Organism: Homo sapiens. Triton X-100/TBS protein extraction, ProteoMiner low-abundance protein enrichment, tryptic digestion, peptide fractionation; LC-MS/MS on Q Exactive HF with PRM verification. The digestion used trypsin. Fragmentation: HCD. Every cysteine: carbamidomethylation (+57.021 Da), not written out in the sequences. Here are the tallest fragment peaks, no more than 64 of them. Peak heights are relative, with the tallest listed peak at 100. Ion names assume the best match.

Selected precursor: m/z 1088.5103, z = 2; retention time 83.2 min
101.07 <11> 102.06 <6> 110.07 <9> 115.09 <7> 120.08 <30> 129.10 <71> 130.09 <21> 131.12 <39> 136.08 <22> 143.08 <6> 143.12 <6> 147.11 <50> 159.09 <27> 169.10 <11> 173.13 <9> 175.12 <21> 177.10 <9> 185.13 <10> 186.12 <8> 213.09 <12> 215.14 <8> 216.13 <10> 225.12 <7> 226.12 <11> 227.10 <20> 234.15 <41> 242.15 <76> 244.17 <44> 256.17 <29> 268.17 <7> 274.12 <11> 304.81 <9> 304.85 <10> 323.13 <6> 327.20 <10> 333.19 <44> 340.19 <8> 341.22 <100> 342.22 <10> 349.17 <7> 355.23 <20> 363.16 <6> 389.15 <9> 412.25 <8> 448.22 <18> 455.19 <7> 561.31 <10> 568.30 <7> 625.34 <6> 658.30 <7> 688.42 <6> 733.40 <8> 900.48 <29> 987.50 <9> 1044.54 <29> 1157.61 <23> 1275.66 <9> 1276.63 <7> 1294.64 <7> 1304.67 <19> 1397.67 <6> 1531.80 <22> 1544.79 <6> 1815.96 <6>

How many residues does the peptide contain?
18 residues.

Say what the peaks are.
ion	m/z
imm Q	101.07
imm E	102.06
imm F	120.08
y1-H2O	129.10
y1-NH3	130.09
y1	147.11
imm W	159.09
b2	213.09
b3-H2O	323.13
y2	333.19
y3	448.22
b4	455.19
y4	561.31
internal-PELIN(deam)	568.30
y7	900.48
y8	987.50
y9	1044.54
y10	1157.61
y11	1304.67
y13-NH3	1544.79

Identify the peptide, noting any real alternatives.
DPQNCQEFLGSPELIN(deam)WK - 0.99